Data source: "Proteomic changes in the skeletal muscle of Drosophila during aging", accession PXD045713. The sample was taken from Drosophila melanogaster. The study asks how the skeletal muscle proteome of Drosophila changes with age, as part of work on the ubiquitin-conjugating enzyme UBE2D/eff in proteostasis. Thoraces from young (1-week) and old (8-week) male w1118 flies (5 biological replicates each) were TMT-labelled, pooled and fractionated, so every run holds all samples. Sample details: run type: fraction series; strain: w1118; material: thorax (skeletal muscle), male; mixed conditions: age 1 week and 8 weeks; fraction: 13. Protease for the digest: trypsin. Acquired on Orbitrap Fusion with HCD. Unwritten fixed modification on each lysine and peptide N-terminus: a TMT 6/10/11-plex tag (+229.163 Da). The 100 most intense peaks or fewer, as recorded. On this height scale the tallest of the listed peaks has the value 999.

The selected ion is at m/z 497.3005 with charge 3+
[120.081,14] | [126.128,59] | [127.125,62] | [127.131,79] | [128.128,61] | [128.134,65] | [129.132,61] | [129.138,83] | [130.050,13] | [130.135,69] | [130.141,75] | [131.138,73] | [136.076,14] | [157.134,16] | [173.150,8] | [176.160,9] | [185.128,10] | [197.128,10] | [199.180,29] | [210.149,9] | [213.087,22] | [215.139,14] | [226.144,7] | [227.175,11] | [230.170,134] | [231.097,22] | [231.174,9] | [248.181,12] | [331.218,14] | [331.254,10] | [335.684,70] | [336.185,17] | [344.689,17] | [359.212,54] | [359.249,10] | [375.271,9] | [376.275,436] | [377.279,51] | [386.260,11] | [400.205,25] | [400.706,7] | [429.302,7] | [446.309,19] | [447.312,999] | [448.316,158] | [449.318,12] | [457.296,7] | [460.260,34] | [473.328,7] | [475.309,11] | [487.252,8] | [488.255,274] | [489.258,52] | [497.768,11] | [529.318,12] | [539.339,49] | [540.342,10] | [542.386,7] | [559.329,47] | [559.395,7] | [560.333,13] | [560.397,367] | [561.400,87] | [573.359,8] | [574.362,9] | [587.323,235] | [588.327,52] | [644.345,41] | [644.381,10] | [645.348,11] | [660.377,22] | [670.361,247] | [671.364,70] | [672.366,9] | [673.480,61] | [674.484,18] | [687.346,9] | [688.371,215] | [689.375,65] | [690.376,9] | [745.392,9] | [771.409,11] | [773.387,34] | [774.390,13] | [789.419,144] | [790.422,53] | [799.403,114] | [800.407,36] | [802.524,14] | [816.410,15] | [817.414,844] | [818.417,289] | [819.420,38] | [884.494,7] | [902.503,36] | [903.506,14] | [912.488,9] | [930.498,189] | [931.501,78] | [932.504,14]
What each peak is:
ion	m/z
reporter	126.13
reporter	127.13
reporter	127.13
reporter	128.13
reporter	128.13
reporter	129.13
reporter	129.14
reporter	130.14
reporter	130.14
reporter	131.14
internal LA-CO	157.13
internal LA	185.13
internal LL-CO	199.18
internal TE-H2O	213.09
internal LL	227.18
whole tag	230.17
internal TE	231.10
whole tag iso1	231.17
a(1)	331.22
b(1)	359.21
y(1)-NH3	359.25
y(1)	376.28
y(1) iso1	377.28
y(2)-H2O	429.30
y(2)	447.31
y(2) iso1	448.32
y(2) iso2	449.32
a(2)	460.26
b(2)	488.26
b(2) iso1	489.26
y(3)-H2O	542.39
a(3)	559.33
a(3) iso1	560.33
y(3)	560.40
y(3) iso1	561.40
b(3)	587.32
b(3) iso1	588.33
a(4)	660.38
b(4)-H2O	670.36
b(4)-H2O iso1	671.36
b(4)-H2O iso2	672.37
y(4)	673.48
y(4) iso1	674.48
b(4)	688.37
b(4) iso1	689.38
b(4) iso2	690.38
a(5)	789.42
a(5) iso1	790.42
b(5)-H2O	799.40
b(5)-H2O iso1	800.41
y(5)	802.52
b(5)	817.41
b(5) iso1	818.42
b(5) iso2	819.42
a(6)	902.50
a(6) iso1	903.51
b(6)-H2O	912.49
b(6)	930.50
b(6) iso1	931.50
b(6) iso2	932.50
Assignment: EEVTELLAK (prob. 99%)
PTMs: only the fixed ones | Elemental formula: C61[13C]8H118N12[15N]2O21 | Calculated mass: 1488.8805 Da | Cleavages seen: 8 of 8 | Source protein: Glutamate--cysteine ligase (Gclc, Q9W3K5) | Position in protein: 129-137 | Organism: Drosophila melanogaster | Measured neutral mass: 1488.880 Da | Order taken from the database: none